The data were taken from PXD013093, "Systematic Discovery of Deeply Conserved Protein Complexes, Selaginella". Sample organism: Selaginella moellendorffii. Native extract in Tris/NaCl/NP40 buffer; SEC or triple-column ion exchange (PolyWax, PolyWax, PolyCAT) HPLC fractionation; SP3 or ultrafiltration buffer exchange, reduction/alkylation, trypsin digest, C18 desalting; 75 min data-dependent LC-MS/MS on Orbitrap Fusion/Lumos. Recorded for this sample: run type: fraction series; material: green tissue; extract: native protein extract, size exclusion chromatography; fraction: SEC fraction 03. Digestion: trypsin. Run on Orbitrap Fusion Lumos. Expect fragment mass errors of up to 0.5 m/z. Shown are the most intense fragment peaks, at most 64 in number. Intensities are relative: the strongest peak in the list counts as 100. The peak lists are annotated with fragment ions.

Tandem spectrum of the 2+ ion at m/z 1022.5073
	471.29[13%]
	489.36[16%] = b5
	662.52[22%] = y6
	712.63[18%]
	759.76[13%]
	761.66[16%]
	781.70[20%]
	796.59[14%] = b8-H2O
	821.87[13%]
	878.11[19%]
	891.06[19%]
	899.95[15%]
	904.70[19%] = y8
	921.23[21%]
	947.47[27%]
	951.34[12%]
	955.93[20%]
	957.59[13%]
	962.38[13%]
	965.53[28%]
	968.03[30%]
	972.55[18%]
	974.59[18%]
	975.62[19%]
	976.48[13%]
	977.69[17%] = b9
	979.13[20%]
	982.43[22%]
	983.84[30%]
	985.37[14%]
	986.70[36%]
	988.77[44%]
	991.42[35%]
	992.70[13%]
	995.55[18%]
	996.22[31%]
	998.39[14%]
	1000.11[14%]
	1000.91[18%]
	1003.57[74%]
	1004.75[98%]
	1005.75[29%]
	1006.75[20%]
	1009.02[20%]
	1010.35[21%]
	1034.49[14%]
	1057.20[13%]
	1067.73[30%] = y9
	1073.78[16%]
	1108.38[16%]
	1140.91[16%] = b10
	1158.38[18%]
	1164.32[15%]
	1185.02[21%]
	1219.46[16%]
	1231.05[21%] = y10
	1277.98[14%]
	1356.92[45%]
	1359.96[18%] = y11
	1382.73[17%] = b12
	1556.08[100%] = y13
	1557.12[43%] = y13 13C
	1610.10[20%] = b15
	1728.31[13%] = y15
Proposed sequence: TSQATPVEYYELGAVM(ox)LR 0.90
PTMs: oxidation on M16
Theoretical neutral mass: 2042.9983 Da
Error: +0.9 ppm
Cleavages seen: 8 of 17
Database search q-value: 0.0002
Precursor neutral mass: 2043.000 Da